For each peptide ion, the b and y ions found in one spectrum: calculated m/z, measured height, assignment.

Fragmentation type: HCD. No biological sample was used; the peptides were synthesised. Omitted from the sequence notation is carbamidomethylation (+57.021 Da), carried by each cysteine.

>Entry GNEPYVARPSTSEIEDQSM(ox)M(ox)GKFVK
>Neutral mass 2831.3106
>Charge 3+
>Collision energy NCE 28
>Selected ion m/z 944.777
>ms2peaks
  147.113 (rel. 50) (y1)
  172.072 (rel. 100) (b2)
  246.181 (rel. 32) (y2)
  301.114 (rel. 54) (b3)
  393.250 (rel. 46) (y3)
  666.302 (rel. 26) (y11 2+)
  881.405 (rel. 33) (y15 2+)
  887.437 (rel. 26) (b8)
  959.469 (rel. 33) (y8)
  973.448 (rel. 30) (y17 2+)
  1087.017 (rel. 33) (y19 2+)
  1087.527 (rel. 43) (y9)
  1266.609 (rel. 81) (y22 2+)
  1343.610 (rel. 20) (b24 2+)
  1388.644 (rel. 34) (b13)
  1501.728 (rel. 23) (b14)
  1745.798 (rel. 28) (b16)
$$$$

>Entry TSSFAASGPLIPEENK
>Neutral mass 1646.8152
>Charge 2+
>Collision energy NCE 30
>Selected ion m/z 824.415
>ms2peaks
  147.113 (rel. 8) (y1)
  261.156 (rel. 4) (y2)
  390.198 (rel. 3) (y3)
  423.187 (rel. 3) (b4)
  616.294 (rel. 100) (y5)
  729.378 (rel. 4) (y6)
  919.452 (rel. 3) (b10)
  939.515 (rel. 17) (y8)
  996.536 (rel. 17) (y9)
  1032.536 (rel. 7) (b11)
  1083.568 (rel. 20) (y10)
  1154.605 (rel. 18) (y11)
  1225.642 (rel. 12) (y12)
$$$$

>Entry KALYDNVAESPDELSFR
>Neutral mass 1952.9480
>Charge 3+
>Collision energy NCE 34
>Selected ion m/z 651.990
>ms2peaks
  175.119 (rel. 52) (y1)
  200.139 (rel. 5) (b2)
  313.223 (rel. 8) (b3)
  322.187 (rel. 7) (y2)
  326.177 (rel. 3) (y5 2+)
  353.182 (rel. 4) (b6 2+)
  402.716 (rel. 4) (b7 2+)
  409.219 (rel. 16) (y3)
  432.217 (rel. 72) (y7 2+)
  475.733 (rel. 7) (y8 2+)
  476.287 (rel. 5) (b4)
  522.303 (rel. 31) (y4)
  591.314 (rel. 15) (b5)
  651.346 (rel. 100) (y5)
  705.357 (rel. 41) (b6)
  766.373 (rel. 82) (y6)
  804.425 (rel. 34) (b7)
  863.426 (rel. 75) (y7)
  875.462 (rel. 21) (b8)
  950.458 (rel. 11) (y8)
  1004.505 (rel. 9) (b9)
  1079.500 (rel. 11) (y9)
  1091.537 (rel. 5) (b10)
  1150.537 (rel. 6) (y10)
$$$$

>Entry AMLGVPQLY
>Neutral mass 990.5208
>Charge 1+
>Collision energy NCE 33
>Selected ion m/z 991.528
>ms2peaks
  182.081 (rel. 4) (y1)
  203.085 (rel. 6) (b2)
  295.165 (rel. 3) (y2)
  316.169 (rel. 4) (b3)
  373.190 (rel. 20) (b4)
  423.224 (rel. 6) (y3)
  472.259 (rel. 6) (b5)
  520.277 (rel. 100) (y4)
  569.312 (rel. 1) (b6)
  619.345 (rel. 2) (y5)
  697.370 (rel. 2) (b7)
  789.451 (rel. 1) (y7)
  810.454 (rel. 2) (b8)
$$$$

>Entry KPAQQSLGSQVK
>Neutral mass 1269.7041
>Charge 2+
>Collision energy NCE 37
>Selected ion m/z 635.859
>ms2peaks
  147.113 (rel. 100) (y1)
  226.155 (rel. 44) (b2)
  246.181 (rel. 74) (y2)
  297.192 (rel. 21) (b3)
  320.674 (rel. 5) (b6 2+)
  374.240 (rel. 13) (y3)
  377.216 (rel. 3) (b7 2+)
  405.727 (rel. 7) (b8 2+)
  449.243 (rel. 12) (b9 2+)
  461.272 (rel. 27) (y4)
  487.767 (rel. 4) (y9 2+)
  518.293 (rel. 65) (y5)
  553.309 (rel. 16) (b5)
  562.807 (rel. 6) (b11 2+)
  571.812 (rel. 56) (y11 2+)
  631.377 (rel. 34) (y6)
  640.341 (rel. 23) (b6)
  718.409 (rel. 78) (y7)
  753.425 (rel. 37) (b7)
  810.447 (rel. 32) (b8)
  846.468 (rel. 34) (y8)
  897.479 (rel. 55) (b9)
  974.527 (rel. 37) (y9)
  1025.537 (rel. 69) (b10)
  1045.564 (rel. 74) (y10)
  1124.606 (rel. 20) (b11)
  1142.616 (rel. 79) (y11)
$$$$

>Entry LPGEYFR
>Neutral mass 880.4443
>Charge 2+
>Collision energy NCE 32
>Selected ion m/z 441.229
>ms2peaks
  175.119 (rel. 9) (y1)
  211.144 (rel. 3) (b2)
  268.166 (rel. 1) (b3)
  322.187 (rel. 4) (y2)
  384.687 (rel. 94) (y6 2+)
  397.208 (rel. 1) (b4)
  485.251 (rel. 17) (y3)
  614.293 (rel. 15) (y4)
  671.315 (rel. 100) (y5)
  768.367 (rel. 34) (y6)
$$$$

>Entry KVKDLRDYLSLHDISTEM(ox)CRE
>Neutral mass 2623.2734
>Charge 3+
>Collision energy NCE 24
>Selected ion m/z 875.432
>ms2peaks
  148.060 (rel. 15) (y1)
  471.293 (rel. 6) (b4)
  566.330 (rel. 10) (b9 2+)
  609.846 (rel. 5) (b10 2+)
  611.228 (rel. 6) (y4)
  647.264 (rel. 45) (y10 2+)
  666.388 (rel. 28) (b11 2+)
  734.917 (rel. 63) (b12 2+)
  747.322 (rel. 6) (y12 2+)
  792.431 (rel. 100) (b13 2+)
  841.318 (rel. 15) (y6)
  848.973 (rel. 64) (b14 2+)
  855.505 (rel. 8) (b7)
  885.395 (rel. 19) (y14 2+)
  892.489 (rel. 22) (b15 2+)
  928.350 (rel. 47) (y7)
  943.013 (rel. 7) (b16 2+)
  1007.534 (rel. 12) (b17 2+)
  1041.434 (rel. 25) (y8)
  1077.501 (rel. 21) (y17 2+)
  1156.461 (rel. 29) (y9)
  1199.062 (rel. 9) (y19 2+)
  1331.768 (rel. 8) (b11)
$$$$

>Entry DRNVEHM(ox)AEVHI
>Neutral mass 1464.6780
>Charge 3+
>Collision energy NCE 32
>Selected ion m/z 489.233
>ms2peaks
  132.102 (rel. 82) (y1)
  269.161 (rel. 56) (y2)
  272.135 (rel. 4) (b2)
  358.176 (rel. 9) (y6 2+)
  368.229 (rel. 11) (y3)
  376.178 (rel. 80) (b6 2+)
  386.178 (rel. 10) (b3)
  426.705 (rel. 11) (y7 2+)
  449.695 (rel. 37) (b7 2+)
  485.214 (rel. 22) (b8 2+)
  497.272 (rel. 13) (y4)
  549.735 (rel. 100) (b9 2+)
  568.309 (rel. 37) (y5)
  599.269 (rel. 44) (b10 2+)
  614.289 (rel. 70) (b5)
  715.344 (rel. 9) (y6)
  751.348 (rel. 11) (b6)
$$$$

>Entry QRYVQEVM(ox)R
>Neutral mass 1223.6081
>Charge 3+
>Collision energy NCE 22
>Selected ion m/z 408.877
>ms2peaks
  175.119 (rel. 8) (y1)
  211.115 (rel. 8) (y3 2+)
  224.619 (rel. 3) (b3 2+)
  274.153 (rel. 10) (b4 2+)
  285.167 (rel. 5) (b2)
  322.154 (rel. 38) (y2)
  338.182 (rel. 30) (b5 2+)
  339.666 (rel. 6) (y5 2+)
  389.200 (rel. 1) (y6 2+)
  402.704 (rel. 14) (b6 2+)
  421.223 (rel. 57) (y3)
  448.230 (rel. 28) (b3)
  547.299 (rel. 70) (b4)
  548.782 (rel. 7) (y8 2+)
  550.265 (rel. 100) (y4)
  675.357 (rel. 16) (b5)
  678.324 (rel. 31) (y5)
  804.400 (rel. 10) (b6)
$$$$

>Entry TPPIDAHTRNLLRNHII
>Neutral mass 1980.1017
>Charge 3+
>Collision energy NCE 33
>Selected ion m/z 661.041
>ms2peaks
  132.102 (rel. 5) (y1)
  199.108 (rel. 9) (b2)
  296.160 (rel. 1) (b3)
  574.854 (rel. 1) (y9 2+)
  652.389 (rel. 3) (y5)
  693.907 (rel. 2) (y11 2+)
  729.426 (rel. 19) (y12 2+)
  786.940 (rel. 13) (y13 2+)
  843.482 (rel. 10) (y14 2+)
  868.969 (rel. 1) (b15 2+)
  892.008 (rel. 100) (y15 2+)
  940.534 (rel. 3) (y16 2+)
$$$$

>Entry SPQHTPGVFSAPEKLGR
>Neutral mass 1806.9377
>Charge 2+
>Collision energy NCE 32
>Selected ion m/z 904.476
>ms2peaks
  175.119 (rel. 5) (y1)
  185.092 (rel. 2) (b2)
  232.140 (rel. 3) (y2)
  313.151 (rel. 3) (b3)
  345.224 (rel. 2) (y3)
  450.210 (rel. 13) (b4)
  473.319 (rel. 6) (y4)
  551.257 (rel. 25) (b5)
  629.351 (rel. 5) (y12 2+)
  679.875 (rel. 2) (y13 2+)
  699.415 (rel. 8) (y6)
  705.331 (rel. 1) (b7)
  748.404 (rel. 4) (y14 2+)
  770.452 (rel. 4) (y7)
  804.400 (rel. 4) (b8)
  812.434 (rel. 2) (y15 2+)
  817.420 (rel. 1) (b16 2+)
  857.484 (rel. 6) (y8)
  860.960 (rel. 1) (y16 2+)
  1004.552 (rel. 11) (y9)
  1103.621 (rel. 2) (y10)
  1109.537 (rel. 1) (b11)
  1160.642 (rel. 5) (y11)
  1257.695 (rel. 100) (y12)
  1358.743 (rel. 16) (y13)
  1495.802 (rel. 5) (y14)
  1623.860 (rel. 1) (y15)
$$$$

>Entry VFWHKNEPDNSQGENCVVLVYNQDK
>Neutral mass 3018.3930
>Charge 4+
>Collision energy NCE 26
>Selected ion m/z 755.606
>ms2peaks
  147.113 (rel. 17) (y1)
  433.223 (rel. 10) (b3)
  504.241 (rel. 24) (y4)
  594.933 (rel. 12) (b15 3+)
  648.276 (rel. 64) (b16 3+)
  667.305 (rel. 92) (y5)
  741.842 (rel. 20) (b12 2+)
  766.373 (rel. 93) (y6)
  770.352 (rel. 12) (b13 2+)
  834.874 (rel. 37) (b14 2+)
  879.457 (rel. 99) (y7)
  891.895 (rel. 41) (b15 2+)
  941.463 (rel. 14) (b7)
  971.910 (rel. 41) (b16 2+)
  978.525 (rel. 100) (y8)
  1021.445 (rel. 41) (b17 2+)
  1070.979 (rel. 33) (b18 2+)
  1153.542 (rel. 12) (b9)
$$$$

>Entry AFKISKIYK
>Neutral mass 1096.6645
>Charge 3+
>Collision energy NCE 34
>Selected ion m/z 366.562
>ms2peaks
  147.113 (rel. 79) (y1)
  219.113 (rel. 7) (b2)
  310.176 (rel. 100) (y2)
  347.208 (rel. 5) (b3)
  423.260 (rel. 43) (y3)
  440.287 (rel. 23) (y7 2+)
  460.292 (rel. 11) (b4)
  476.287 (rel. 6) (b8 2+)
  513.821 (rel. 5) (y8 2+)
  547.324 (rel. 5) (b5)
  551.355 (rel. 14) (y4)
  638.387 (rel. 66) (y5)
  751.471 (rel. 62) (y6)
  879.566 (rel. 6) (y7)
$$$$